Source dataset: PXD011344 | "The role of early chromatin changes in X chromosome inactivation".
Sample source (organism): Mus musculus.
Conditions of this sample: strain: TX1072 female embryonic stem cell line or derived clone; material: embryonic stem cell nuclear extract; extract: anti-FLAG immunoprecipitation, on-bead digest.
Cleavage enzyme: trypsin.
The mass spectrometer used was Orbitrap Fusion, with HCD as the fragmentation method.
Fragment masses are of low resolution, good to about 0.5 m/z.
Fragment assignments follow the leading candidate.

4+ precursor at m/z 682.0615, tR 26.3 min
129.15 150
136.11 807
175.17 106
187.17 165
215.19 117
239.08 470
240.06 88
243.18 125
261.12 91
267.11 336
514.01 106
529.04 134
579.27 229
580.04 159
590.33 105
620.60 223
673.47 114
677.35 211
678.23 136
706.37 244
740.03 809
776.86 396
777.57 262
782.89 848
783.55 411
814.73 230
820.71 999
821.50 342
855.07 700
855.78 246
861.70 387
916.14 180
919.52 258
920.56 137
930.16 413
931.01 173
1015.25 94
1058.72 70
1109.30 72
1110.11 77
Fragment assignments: 175.17 (y1 +R), 590.33 (y5), 919.52 (y8 +SLE), 529.04 (y9++ +H), 579.27 (y10++ +T), 861.70 (y16++), 930.16 (y17++ +H), 620.60 (y17+++), 1015.25 (y19++ +GI), 677.35 (y19+++), 1058.72 (y20++ +S), 706.37 (y20+++), 1109.30 (y21++ +T), 740.03 (y21+++), 782.89 (y22+++ +E), 820.71 (y23+++ +I), 855.07 (y24+++ +C), 267.11 (b2 +YC), 239.08 (a2), 136.11 (Imm-Y), 920.56 (y8 isotope)
Call: YCIETSGIHSSGSMDTHSLESKAER
Assignment confidence: 99%
Molecular formula: C111H177N33O43S2 | Precursor mass error: +1.8 ppm | Cleavages seen: 13 of 24 | Measured neutral mass: 2724.217 Da | Stretches of unproven order: G7-I8, S10-D15, S18-E20, S21-E24